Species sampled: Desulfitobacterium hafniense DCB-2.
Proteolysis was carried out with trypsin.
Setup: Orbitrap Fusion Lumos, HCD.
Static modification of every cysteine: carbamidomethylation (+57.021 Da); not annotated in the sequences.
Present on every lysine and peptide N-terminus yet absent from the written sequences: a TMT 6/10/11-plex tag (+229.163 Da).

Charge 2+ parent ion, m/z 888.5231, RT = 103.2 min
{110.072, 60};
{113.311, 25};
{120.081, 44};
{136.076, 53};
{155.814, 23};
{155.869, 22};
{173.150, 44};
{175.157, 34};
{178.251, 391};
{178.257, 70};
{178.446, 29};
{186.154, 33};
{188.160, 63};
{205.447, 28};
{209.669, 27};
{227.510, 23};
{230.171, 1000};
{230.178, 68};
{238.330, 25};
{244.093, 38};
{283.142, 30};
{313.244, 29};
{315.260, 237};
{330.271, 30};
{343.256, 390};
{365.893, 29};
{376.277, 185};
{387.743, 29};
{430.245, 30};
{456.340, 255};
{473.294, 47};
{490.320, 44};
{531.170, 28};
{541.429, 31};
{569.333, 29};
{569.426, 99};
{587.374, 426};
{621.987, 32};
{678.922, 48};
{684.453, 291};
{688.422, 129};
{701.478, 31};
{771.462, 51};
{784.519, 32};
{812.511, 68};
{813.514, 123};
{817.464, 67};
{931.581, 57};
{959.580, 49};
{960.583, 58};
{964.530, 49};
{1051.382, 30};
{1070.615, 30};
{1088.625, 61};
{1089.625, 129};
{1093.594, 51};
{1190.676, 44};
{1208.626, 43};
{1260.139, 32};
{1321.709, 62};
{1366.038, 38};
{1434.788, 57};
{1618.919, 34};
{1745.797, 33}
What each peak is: 376.277 y1, 490.320 y2, 587.374 y3, 688.422 y4, 817.464 y5, 964.530 y6, 343.256 b1, 456.340 b2, 569.426 b3, 684.453 b4, 812.511 b5, 959.580 b6, 1088.625 b7, 473.294 y2-NH3, 1070.615 b7-H2O, 315.260 a1, 541.429 a3, 784.519 a5, 931.581 a6, 244.093 int. DQ, 120.081 imm F, 230.171 cleaved tag, 960.583 b6 iso1
Best match: ILLDQFETPNK (prob. 99%)
Monoisotopic mass: 1775.0235 Da
Precursor error: +4.6 ppm
Bonds covered: 10 of 10
Species: Desulfitobacterium hafniense
Precursor neutral mass: 1775.032 Da
Order not shown by the fragments: none